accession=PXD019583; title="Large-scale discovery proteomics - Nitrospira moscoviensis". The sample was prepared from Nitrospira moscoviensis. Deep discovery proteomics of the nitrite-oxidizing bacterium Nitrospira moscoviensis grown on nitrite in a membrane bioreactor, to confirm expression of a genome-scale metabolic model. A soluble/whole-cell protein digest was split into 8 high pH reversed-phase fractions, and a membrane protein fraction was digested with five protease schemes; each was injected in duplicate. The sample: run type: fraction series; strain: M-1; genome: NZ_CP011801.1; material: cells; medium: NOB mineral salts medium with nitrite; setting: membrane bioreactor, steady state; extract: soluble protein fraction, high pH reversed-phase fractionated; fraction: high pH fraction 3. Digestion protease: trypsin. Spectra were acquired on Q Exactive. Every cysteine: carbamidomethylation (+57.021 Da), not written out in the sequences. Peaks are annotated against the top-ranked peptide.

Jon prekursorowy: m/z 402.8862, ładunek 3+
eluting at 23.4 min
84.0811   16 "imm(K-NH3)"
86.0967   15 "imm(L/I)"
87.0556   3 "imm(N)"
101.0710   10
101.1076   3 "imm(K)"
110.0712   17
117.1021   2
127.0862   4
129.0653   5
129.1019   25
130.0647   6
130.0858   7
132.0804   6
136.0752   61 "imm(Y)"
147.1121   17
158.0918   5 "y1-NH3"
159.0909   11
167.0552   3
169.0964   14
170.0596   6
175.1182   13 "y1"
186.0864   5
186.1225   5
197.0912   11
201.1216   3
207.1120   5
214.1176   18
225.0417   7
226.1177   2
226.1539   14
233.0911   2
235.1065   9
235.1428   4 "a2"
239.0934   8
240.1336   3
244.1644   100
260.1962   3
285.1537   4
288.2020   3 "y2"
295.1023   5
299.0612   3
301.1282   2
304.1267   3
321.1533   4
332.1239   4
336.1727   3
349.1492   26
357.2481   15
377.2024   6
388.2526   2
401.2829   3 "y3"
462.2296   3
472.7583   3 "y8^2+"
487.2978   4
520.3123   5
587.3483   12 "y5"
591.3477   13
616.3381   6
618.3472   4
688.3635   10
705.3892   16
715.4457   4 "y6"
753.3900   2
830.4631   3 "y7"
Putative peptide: VYNDKGELLR [0.99]
Calculated mass: 1205.6404 Da | Organism: Nitrospira moscoviensis | Precursor neutral mass: 1205.637 Da | Residues whose order the peaks leave open: V1-Y2, G6-E7
Looks chimeric with: VNAYLPK/2 at m/z 402.73, with y1 147.1121, b2 214.1176, y2 244.1644, b3 285.1537, y3 357.2481, y4 520.3123, y5 591.3477, y6 705.3892